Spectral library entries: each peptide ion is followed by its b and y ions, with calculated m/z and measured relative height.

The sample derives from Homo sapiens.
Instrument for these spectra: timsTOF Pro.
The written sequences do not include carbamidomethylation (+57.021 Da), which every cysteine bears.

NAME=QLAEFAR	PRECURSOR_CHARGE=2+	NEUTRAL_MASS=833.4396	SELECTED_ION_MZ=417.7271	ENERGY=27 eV
peak_mz, RA, label
593.3042, 9999, y5
393.2245, 8656, y3
522.2671, 8432, y4
246.1561, 6342, y2
706.3882, 4401, y6
$$$$

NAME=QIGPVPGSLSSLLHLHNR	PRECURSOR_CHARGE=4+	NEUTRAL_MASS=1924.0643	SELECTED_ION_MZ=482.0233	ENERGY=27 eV
peak_mz, RA, label
338.6855, 9999, y5 2+
676.3638, 9667, y5
396.2242, 9057, b4
538.8016, 6830, y9 2+
451.7696, 6777, y7 2+
289.1619, 5668, y2
299.1714, 5390, b3
667.3704, 5165, y12 2+
638.8597, 5112, y11 2+
539.3049, 4665, y4
715.8968, 4499, y13 2+
395.2275, 4443, y6 2+
989.5639, 3999, y8
426.2208, 3723, y3
789.4478, 3667, y6
495.2856, 3444, y8 2+
902.5319, 3166, y7
1076.5959, 2834, y9
736.3988, 2556, b8
495.2926, 2444, b5
936.5149, 555, b10
$$$$

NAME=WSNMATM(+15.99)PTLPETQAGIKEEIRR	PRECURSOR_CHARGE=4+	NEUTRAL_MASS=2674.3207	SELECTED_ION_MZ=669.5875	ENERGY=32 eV
peak_mz, RA, label
715.3915, 9999, y12 2+
763.9179, 9540, y13 2+
650.8702, 6972, y11 2+
870.9838, 6777, y15 2+
388.1615, 5458, b3
919.5101, 4802, y16 2+
573.3467, 4538, y4
838.3222, 4145, b7
1036.4226, 3288, b9
$$$$

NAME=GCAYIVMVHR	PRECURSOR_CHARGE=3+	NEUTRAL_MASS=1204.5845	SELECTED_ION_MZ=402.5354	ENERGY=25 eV
peak_mz, RA, label
411.2463, 9999, y3
289.0965, 8066, b3
641.3552, 7289, y5
542.2867, 6000, y4
312.1779, 5546, y2
754.4393, 3354, y6
917.5026, 3032, y7
$$$$

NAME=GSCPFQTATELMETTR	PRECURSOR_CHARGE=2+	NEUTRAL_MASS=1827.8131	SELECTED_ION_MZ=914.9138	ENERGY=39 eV
peak_mz, RA, label
677.2712, 9999, b6
778.3188, 7821, b7
1051.5088, 6435, y9
750.3815, 5414, y6
506.2569, 5043, y4
377.2143, 4721, y3
1152.5565, 4306, y10
637.2974, 4028, y5
402.1442, 3193, b4
276.1666, 2964, y2
879.4241, 2871, y7
1280.6151, 2871, y11
950.4036, 2824, b9
549.2126, 2500, b5
980.4717, 2453, y8
849.3560, 2176, b8
1684.7670, 1573, y14
1079.4463, 1482, b10
1524.7363, 417, y13
$$$$

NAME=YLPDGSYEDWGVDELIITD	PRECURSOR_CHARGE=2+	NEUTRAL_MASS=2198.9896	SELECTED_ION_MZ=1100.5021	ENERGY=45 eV
peak_mz, RA, label
348.1765, 9999, y3
277.1547, 5141, b2
235.0925, 5000, y2
461.2606, 4533, y4
574.3447, 3784, y5
633.2878, 3784, b6
1567.7162, 3318, y13
1626.6594, 3178, b14
1226.5000, 2944, b10
703.3873, 2802, y6
1040.4208, 2756, b9
796.3512, 2710, b7
818.4142, 2055, y7
1283.5215, 2009, b11
974.5041, 1869, y9
1382.5900, 1822, b12
925.3938, 1636, b8
917.4826, 467, y8
$$$$

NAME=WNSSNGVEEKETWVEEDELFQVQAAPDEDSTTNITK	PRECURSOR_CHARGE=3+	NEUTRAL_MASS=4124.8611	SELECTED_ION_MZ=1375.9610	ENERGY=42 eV
peak_mz, RA, label
1220.5641, 9999, y11
301.1295, 7963, b2
1205.0295, 7201, b20 2+
1260.5491, 6611, b11
888.3972, 6186, b15 2+
1453.6594, 5849, b25 2+
764.4149, 4406, y7
1291.6012, 3813, y12
1010.4319, 3728, b17 2+
576.3351, 3645, y5
248.1605, 3474, y2
$$$$

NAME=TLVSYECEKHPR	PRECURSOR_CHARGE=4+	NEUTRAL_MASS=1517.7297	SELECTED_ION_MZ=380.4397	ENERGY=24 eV
peak_mz, RA, label
272.1717, 9999, y2
413.7031, 8705, y6 2+
537.3256, 8588, y4
314.2074, 7997, b3
826.3988, 7880, y6
409.2306, 6943, y3
955.4414, 6703, y7
$$$$

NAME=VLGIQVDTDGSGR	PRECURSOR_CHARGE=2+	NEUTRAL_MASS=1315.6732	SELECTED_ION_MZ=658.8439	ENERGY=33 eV
peak_mz, RA, label
934.4225, 9999, y9
806.3639, 7441, y8
707.2955, 4870, y7
270.1812, 4838, b3
592.2686, 4079, y6
376.1939, 3100, y4
1104.5280, 2469, y11
610.3923, 1930, b6
383.2653, 1590, b4
511.3239, 1440, b5
213.1598, 900, b2
491.2209, 820, y5
941.4938, 640, b9
725.4192, 590, b7
1047.5065, 450, y10
1217.6121, 270, y12
319.1725, 100, y3
$$$$

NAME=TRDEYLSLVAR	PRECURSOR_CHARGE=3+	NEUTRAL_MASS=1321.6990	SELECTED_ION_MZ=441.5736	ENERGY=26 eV
peak_mz, RA, label
502.2256, 9999, b4
545.3406, 2092, y5
433.2061, 1850, b7 2+
458.3085, 1695, y4
373.1830, 1608, b3
258.1561, 1586, b2
665.2889, 1586, b5
658.4246, 1410, y6
345.2245, 1388, y3
778.3730, 1167, b6
$$$$